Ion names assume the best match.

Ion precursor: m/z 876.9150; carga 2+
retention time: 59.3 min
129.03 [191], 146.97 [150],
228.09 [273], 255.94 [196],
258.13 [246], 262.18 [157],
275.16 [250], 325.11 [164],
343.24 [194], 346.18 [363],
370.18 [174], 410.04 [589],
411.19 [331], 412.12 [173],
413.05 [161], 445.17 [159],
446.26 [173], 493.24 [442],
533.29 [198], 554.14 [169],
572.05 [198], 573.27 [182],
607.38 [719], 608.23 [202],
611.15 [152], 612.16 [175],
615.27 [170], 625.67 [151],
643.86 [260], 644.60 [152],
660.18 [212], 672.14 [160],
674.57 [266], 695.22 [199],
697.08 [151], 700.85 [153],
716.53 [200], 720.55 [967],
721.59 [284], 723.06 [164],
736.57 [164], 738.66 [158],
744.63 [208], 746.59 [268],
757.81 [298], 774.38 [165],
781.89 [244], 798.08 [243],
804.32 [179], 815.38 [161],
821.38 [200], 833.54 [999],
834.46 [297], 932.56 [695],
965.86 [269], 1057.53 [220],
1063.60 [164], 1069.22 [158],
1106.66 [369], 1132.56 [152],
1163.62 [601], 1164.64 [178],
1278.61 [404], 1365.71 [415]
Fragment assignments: 146.97: y1 | 275.16: y2 | 346.18: y3 | 493.24: y4 | 607.38: y5 | 720.55: y6 | 833.54: y7 | 932.56: y8 | 1106.66: y9 | 1163.62: y10 | 1278.61: y11 | 1365.71: y12 | 821.38: b8 | 258.13: y2-NH3 | 370.18: b4-H2O | 804.32: b8-NH3 | 608.23: y5 isotope | 721.59: y6 isotope | 834.46: y7 isotope | 1164.64: y10 isotope
Suggested sequence: DGTNSDGC[Propionamide]VILNFAQK
How sure: 90%
Also possible: nothing close
Modified residues: propionamide on C8 | Chemical formula: C73H117N21O27S | Error: +0.3 ppm | Backbone bonds with an ion: 12 of 15 | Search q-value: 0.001

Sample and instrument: The digest was prepared with trypsin. Instrument used: Orbitrap Fusion. Fragmentation used: HCD. Fragment tolerance: 0.5 m/z.